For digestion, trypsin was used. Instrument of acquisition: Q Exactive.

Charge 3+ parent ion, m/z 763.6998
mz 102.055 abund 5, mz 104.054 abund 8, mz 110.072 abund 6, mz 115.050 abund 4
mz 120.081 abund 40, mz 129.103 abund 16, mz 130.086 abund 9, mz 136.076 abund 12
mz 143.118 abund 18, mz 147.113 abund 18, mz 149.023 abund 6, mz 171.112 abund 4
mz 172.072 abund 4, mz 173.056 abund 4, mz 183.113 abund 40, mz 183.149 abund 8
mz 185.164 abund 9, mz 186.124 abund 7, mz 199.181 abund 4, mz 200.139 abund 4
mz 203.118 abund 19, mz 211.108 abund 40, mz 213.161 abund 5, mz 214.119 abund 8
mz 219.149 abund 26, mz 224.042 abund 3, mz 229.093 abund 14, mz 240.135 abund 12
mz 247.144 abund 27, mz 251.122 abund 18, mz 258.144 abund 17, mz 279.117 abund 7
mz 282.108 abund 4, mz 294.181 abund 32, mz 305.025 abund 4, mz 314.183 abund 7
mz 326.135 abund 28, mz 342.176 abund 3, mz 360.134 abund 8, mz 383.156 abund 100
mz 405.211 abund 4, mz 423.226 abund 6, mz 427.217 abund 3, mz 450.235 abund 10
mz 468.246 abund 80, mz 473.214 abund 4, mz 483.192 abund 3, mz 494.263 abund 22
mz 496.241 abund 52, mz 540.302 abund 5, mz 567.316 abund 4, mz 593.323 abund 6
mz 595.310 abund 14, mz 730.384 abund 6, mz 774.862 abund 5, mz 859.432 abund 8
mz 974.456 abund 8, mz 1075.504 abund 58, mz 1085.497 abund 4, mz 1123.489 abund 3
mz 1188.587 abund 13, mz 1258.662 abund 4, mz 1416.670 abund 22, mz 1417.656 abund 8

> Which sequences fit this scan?
1. [-17.0265]-QVDGIVFMGGNITDEHVAEFK	0.99

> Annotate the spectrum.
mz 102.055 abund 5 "immonium E", mz 104.054 abund 8 "immonium M", mz 110.072 abund 6 "immonium H", mz 115.050 abund 4 "int. GG"
mz 120.081 abund 40 "immonium F", mz 129.103 abund 16 "y1-H2O", mz 130.086 abund 9 "y1-NH3", mz 136.076 abund 12 "unassigned"
mz 143.118 abund 18 "int. GI-CO", mz 147.113 abund 18 "y1", mz 149.023 abund 6 "unassigned", mz 171.112 abund 4 "int. GI"
mz 172.072 abund 4 "int. GN", mz 173.056 abund 4 "int. DG", mz 183.113 abund 40 "a2", mz 183.149 abund 8 "unassigned"
mz 185.164 abund 9 "int. IV-CO", mz 186.124 abund 7 "unassigned", mz 199.181 abund 4 "unassigned", mz 200.139 abund 4 "unassigned"
mz 203.118 abund 19 "unassigned", mz 211.108 abund 40 "b2", mz 213.161 abund 5 "int. IV", mz 214.119 abund 8 "unassigned"
mz 219.149 abund 26 "int. VF-CO", mz 224.042 abund 3 "unassigned", mz 229.093 abund 14 "int. GGN", mz 240.135 abund 12 "unassigned"
mz 247.144 abund 27 "int. VF", mz 251.122 abund 18 "int. FM-CO", mz 258.144 abund 17 "unassigned", mz 279.117 abund 7 "int. FM"
mz 282.108 abund 4 "unassigned", mz 294.181 abund 32 "y2", mz 305.025 abund 4 "unassigned", mz 314.183 abund 7 "unassigned"
mz 326.135 abund 28 "b3", mz 342.176 abund 3 "int. GGNI", mz 360.134 abund 8 "int. MGGN", mz 383.156 abund 100 "b4"
mz 405.211 abund 4 "y3-H2O", mz 423.226 abund 6 "y3", mz 427.217 abund 3 "unassigned", mz 450.235 abund 10 "unassigned"
mz 468.246 abund 80 "a5", mz 473.214 abund 4 "unassigned", mz 483.192 abund 3 "unassigned", mz 494.263 abund 22 "y4"
mz 496.241 abund 52 "b5", mz 540.302 abund 5 "unassigned", mz 567.316 abund 4 "a6", mz 593.323 abund 6 "y5"
mz 595.310 abund 14 "b6", mz 730.384 abund 6 "y6", mz 774.862 abund 5 "unassigned", mz 859.432 abund 8 "y7"
mz 974.456 abund 8 "y8", mz 1075.504 abund 58 "y9", mz 1085.497 abund 4 "unassigned", mz 1123.489 abund 3 "unassigned"
mz 1188.587 abund 13 "y10", mz 1258.662 abund 4 "unassigned", mz 1416.670 abund 22 "y13", mz 1417.656 abund 8 "unassigned"

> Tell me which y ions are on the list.
y1, y2, y3, y4, y5, y6, y7, y8, y9, y10 and y13.

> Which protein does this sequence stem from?
Catabolite control protein A (ccpA, P25144), residues 117 to 137.

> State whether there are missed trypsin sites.
Zero missed sites.

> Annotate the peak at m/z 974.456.
Identity of m/z 974.456: y8 - the last 8 residues (DEHVAEFK), charge 1+.